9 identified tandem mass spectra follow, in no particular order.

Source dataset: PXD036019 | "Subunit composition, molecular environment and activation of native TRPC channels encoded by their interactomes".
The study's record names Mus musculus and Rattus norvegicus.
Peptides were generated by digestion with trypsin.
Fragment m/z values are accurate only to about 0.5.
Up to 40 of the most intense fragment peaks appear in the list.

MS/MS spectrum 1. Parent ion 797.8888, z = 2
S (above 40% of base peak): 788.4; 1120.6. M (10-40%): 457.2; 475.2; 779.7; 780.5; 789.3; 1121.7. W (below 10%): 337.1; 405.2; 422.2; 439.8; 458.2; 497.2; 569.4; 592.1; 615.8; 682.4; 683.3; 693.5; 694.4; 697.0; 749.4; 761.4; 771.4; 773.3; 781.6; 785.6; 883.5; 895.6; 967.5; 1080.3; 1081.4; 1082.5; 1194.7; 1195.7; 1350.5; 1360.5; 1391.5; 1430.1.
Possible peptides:
#1 SGDSQPQVNLFSSTK, probability 0.90
Matched peaks: 405.2 y4-NH3, 422.2 y4, 457.2 b5-H2O, 475.2 b5, 569.4 y5, 615.8 y11-H2O^2, 682.4 y6, 771.4 a8, 788.4 prec-H2O^2, 895.6 y8, 1120.6 y10, 1121.7 y10 isotope

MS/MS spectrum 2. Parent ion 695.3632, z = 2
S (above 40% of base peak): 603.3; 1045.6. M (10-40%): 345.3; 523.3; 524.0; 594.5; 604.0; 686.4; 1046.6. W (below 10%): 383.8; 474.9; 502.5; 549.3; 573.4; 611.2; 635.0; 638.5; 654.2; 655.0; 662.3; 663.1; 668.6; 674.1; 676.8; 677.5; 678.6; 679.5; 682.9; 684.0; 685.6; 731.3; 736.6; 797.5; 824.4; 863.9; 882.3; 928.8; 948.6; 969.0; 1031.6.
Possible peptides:
#1 LAC[+57.0215]PPDYALTLR, probability 0.99
Matched peaks: 345.3 b3, 474.9 y8^2, 502.5 y4, 523.3 y9^2, 573.4 y5, 594.5 y10-H2O^2, 603.3 y10^2, 686.4 prec-H2O^2, 736.6 y6, 948.6 y8, 1045.6 y9, 1046.6 y9 isotope

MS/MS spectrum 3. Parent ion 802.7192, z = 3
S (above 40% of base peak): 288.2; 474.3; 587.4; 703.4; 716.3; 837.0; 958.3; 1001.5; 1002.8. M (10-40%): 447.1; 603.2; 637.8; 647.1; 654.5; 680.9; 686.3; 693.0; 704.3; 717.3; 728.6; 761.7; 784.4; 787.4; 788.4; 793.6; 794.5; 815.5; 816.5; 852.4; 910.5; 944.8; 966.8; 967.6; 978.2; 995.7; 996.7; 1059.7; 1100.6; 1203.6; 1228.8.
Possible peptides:
#1 GKAEAC[+57.0215]SQSQMNLGEVELGEIR, probability 0.99
Matched peaks: 288.2 y2, 474.3 y4, 587.4 y5, 637.8 b12-H2O^2, 647.1 b12^2, 686.3 b7-H2O, 703.4 b13^2, 716.3 y6, 717.3 y6 isotope, 787.4 b15-H2O^2, 815.5 y7, 837.0 b16-H2O^2, 852.4 y15^2, 910.5 b17^2, 966.8 b18^2 or y17-H2O^2, 995.7 b19^2, 1001.5 y9, 1228.8 y11

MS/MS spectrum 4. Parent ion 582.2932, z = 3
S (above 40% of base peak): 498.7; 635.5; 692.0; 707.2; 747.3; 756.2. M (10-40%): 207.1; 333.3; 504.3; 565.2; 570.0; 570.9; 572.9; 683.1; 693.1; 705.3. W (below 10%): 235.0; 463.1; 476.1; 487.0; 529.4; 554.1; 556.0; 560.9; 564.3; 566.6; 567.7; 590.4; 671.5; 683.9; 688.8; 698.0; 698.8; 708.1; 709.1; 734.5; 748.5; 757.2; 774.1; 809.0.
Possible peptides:
#1 SFQLIANHEDKEWK, probability 0.99
Matched peaks: 207.1 a2, 235.0 b2, 333.3 y2, 476.1 b4, 504.3 y12^3, 590.4 y4, 635.5 y10^2, 692.0 y11^2, 705.3 y5, 707.2 b12^2, 756.2 y12^2, 774.1 b7

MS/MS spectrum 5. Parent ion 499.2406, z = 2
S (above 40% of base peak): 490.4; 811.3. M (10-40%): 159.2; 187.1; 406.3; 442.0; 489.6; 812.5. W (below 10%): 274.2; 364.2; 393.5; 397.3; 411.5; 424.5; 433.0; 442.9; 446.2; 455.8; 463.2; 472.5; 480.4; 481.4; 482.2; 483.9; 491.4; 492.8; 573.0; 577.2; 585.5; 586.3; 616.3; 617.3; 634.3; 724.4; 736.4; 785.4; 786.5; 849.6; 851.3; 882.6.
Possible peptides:
#1 SVSFNVGC[+57.0215]K, probability 0.99
Matched peaks: 159.2 a2, 187.1 b2, 364.2 y3, 406.3 y7^2, 455.8 y8^2, 463.2 y4, 490.4 prec-H2O^2, 577.2 y5, 616.3 b6-H2O, 634.3 b6, 724.4 y6, 811.3 y7, 812.5 y7 isotope, 851.3 b8

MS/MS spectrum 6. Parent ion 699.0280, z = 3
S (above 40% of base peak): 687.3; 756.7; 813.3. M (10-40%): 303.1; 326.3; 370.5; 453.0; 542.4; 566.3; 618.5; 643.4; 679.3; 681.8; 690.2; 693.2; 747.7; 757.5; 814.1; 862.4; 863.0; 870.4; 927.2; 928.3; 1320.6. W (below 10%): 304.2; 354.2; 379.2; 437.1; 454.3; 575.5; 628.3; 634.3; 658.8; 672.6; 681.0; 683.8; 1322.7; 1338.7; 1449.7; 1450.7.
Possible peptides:
#1 ELEVILNHTSSDEPLDKR, probability 0.90
Matched peaks: 303.1 y2, 354.2 b3-H2O, 379.2 y6^2, 437.1 y7^2, 542.4 y14^3, 566.3 b5-H2O, 575.5 y15^3, 618.5 y16^3, 628.3 y5, 679.3 b6-H2O, 693.2 prec-H2O^3, 747.7 y13-H2O^2, 756.7 y13^2, 813.3 y14^2, 862.4 y15^2, 927.2 y16^2, 1320.6 b12-H2O, 1338.7 b12, 1449.7 b13-H2O

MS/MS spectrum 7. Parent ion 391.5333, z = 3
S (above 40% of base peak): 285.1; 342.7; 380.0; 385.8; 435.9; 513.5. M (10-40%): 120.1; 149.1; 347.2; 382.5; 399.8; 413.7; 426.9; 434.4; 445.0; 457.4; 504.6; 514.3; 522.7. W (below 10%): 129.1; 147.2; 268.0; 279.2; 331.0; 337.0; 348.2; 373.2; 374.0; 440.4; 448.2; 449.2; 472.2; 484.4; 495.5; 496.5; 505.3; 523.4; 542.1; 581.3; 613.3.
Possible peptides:
#1 FHEQFHSLK, probability 0.99
Matched peaks: 120.1 F immonium, 129.1 y1-H2O, 147.2 y1, 285.1 b2, 342.7 y8^3, 347.2 y3, 380.0 y6^2, 385.8 prec-H2O^3, 413.7 b6^2, 435.9 y7-H2O^2, 445.0 y7^2, 448.2 b7-H2O^2, 457.4 b7^2, 484.4 y4, 513.5 y8^2, 542.1 b4

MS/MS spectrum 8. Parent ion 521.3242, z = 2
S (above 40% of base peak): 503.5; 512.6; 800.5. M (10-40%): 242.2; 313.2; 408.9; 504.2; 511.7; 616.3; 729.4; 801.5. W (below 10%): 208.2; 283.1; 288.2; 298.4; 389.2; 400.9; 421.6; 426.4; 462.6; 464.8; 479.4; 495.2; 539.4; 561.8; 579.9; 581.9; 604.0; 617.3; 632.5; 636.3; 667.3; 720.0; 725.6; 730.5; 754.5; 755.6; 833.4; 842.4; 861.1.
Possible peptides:
#1 LQALLNTLR, probability 0.99
Matched peaks: 242.2 b2, 288.2 y2, 313.2 b3, 389.2 y3, 400.9 y7^2, 426.4 b4, 464.8 y8^2, 503.5 y4, 512.6 prec-H2O^2, 539.4 b5, 616.3 y5, 617.3 y5 isotope, 636.3 b6-NH3, 729.4 y6, 730.5 y6 isotope, 754.5 b7, 800.5 y7, 801.5 y7 isotope

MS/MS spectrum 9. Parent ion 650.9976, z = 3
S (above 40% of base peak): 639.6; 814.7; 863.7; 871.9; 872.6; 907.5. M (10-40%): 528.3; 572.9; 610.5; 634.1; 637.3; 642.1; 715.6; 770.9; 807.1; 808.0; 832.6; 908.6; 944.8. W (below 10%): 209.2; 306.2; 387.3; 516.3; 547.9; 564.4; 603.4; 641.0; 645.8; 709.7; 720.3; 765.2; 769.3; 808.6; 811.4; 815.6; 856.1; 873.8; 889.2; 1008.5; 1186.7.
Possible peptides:
#1 HADSLIQNQHYQEVIR, probability 0.99
Matched peaks: 209.2 b2, 306.2 b3-H2O, 387.3 y3, 516.3 y4, 572.9 b10^2, 637.3 b6, 765.2 b7, 770.9 y12^2, 814.7 y13^2, 832.6 b14^2, 871.9 y14^2, 889.2 b15^2, 907.5 y15^2, 944.8 y7, 1186.7 y9